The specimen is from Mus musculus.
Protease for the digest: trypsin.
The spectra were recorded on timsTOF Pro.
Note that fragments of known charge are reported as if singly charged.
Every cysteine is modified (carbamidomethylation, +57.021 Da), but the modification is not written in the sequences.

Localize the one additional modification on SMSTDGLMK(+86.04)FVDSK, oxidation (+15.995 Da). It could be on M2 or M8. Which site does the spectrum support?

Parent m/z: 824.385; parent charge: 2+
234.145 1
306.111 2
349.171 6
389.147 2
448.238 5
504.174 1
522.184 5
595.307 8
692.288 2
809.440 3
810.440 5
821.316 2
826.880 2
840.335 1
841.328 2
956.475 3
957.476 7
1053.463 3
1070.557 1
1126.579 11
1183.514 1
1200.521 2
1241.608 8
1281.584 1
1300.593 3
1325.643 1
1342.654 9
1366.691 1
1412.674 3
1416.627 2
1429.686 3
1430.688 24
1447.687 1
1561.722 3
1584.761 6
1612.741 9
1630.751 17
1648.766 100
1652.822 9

The site of modification is M8; the peptide is SMSTDGLM(+15.99)K(+86.04)FVDSK. Localization to M8 is in line with y9 at 1126.579, y10 at 1241.608 and y11 at 1342.654; localization to M2 is not.

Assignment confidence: high
Fragment assignments:
mz,ion
1126.58,y9
1342.65,y11
595.31,y5
1241.61,y10
349.17,y3
522.18,b5
448.24,y4
956.48,y7
809.44,y6
1053.46,b9
1429.69,y12
1200.52,b10
389.15,b4-H2O
821.32,b8-H2O
692.29,b7
306.11,b3
504.17,b5-H2O
234.15,y2
1281.58,b11-H2O